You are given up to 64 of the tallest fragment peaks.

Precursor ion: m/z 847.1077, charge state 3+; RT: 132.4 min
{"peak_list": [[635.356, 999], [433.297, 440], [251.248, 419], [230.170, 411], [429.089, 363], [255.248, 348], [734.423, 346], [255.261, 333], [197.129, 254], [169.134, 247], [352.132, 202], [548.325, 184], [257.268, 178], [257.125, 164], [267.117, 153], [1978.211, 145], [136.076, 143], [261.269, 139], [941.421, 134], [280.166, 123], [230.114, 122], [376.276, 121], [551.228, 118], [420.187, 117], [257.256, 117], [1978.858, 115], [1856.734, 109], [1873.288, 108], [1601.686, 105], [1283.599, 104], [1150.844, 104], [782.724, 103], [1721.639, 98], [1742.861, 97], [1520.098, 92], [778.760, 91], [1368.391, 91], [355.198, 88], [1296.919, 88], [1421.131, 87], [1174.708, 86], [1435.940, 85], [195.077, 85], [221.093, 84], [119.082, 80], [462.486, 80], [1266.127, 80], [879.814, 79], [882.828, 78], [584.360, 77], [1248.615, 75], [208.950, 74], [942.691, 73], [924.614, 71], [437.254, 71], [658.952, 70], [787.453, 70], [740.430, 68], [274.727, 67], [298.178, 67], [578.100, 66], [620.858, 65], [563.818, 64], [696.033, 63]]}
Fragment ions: 376.276 -> y1, 433.297 -> y2, 548.325 -> y3, 635.356 -> y4, 734.423 -> y5, 352.132 -> b3, 551.228 -> b5, 941.421 -> b8, 267.117 -> a2, 257.125 -> GAQ internal, 280.166 -> PVT-H2O internal, 298.178 -> PVT internal, 355.198 -> PVTG internal, 420.187 -> YGAQ internal, 136.076 -> immonium Y, 230.170 -> tag ion
Likeliest peptide: MYGAQIYNPAPVTGLTQVSDGK[TMT6plex], strong
Molecular formula: C110[13C]4H180N27[15N]O35S; Calculated monoisotopic mass: 2538.2991 Da; Matched intensity: 40%; Bonds covered: 8 of 21; Observed mass: 2538.301 Da; Residues the ladder does not order: M1-G3, A4-Q5, I6-N8, P9-Q17

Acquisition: Sample species: Cyprinodon variegatus. The sample: run type: fraction series; material: liver; sex: male; TMT mix: 5 ethinyl estradiol 100 ng/L pools and 5 solvent control (DMSO) pools; time: 7 days exposure. Proteins were cut into peptides with trypsin. The measurements were made on LTQ Orbitrap Elite.